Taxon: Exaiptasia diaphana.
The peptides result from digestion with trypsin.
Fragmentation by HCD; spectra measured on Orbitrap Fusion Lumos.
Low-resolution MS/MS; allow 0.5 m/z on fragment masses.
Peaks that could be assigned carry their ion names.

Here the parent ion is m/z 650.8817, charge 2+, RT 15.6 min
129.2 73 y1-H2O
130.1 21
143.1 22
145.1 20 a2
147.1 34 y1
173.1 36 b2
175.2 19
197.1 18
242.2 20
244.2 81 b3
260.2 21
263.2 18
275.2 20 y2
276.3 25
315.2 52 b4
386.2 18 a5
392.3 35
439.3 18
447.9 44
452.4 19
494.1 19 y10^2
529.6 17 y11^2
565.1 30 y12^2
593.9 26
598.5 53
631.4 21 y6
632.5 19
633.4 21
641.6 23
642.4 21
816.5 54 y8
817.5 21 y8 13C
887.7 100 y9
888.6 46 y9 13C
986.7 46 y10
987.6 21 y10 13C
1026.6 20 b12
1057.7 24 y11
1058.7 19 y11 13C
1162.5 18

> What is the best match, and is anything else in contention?
* TAAAVAGQSGVLKK (99%)

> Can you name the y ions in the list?
y1, y2, y6, y8, y9, y10, y11 and y12.

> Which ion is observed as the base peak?
What appears at m/z 887.7 is y9, namely the last 9 residues (AGQSGVLKK), charge 1+.

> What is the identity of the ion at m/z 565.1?
m/z 565.1, ion y12^2, the last 12 residues (AAVAGQSGVLKK), charge 2+.

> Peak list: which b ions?
b2, b3, b4 and b12.